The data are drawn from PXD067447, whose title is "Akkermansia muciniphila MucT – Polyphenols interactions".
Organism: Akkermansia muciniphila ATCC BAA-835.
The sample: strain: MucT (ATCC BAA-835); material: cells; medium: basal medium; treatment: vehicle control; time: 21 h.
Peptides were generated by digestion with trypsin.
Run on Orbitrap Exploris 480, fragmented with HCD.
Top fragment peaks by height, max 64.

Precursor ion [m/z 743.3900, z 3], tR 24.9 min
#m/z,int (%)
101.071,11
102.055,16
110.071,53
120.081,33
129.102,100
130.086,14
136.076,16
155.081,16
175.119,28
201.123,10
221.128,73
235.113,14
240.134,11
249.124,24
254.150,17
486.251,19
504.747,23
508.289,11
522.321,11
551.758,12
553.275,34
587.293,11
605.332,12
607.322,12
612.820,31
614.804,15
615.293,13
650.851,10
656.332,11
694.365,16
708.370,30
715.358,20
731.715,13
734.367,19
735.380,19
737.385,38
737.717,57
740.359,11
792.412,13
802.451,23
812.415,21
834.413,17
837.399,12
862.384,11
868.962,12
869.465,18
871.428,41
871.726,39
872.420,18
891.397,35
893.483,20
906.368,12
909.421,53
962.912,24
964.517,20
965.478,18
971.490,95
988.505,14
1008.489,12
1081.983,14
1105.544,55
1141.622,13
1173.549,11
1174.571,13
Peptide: FSEKLLNKYPHYAEAYVR
Estimated probability: 0.90
Runners-up: none in contention
Mods: none
Matched intensity: 35%
Backbone bonds with an ion: 9 of 17
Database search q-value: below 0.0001
Organism: Akkermansia muciniphila
Order not shown by the fragments: S2-K4, L6-Y9, A13-E14, A15-V17
Labelled peaks: 102.055 (imm. E) | 110.071 (imm. H) | 120.081 (imm. F) | 136.076 (imm. Y) | 175.119 (y1) | 504.747 (y8++) | 508.289 (y4) | 553.275 (y9++) | 605.332 (b5) | 694.365 (y17+++) | 708.370 (y6) | 737.385 (prec-H2O+++) | 737.717 (prec-NH3+++) | 812.415 (y13++) | 868.962 (y14++) | 869.465 (y14++ iso1) | 871.428 (y7) | 1008.489 (y8) | 1105.544 (y9)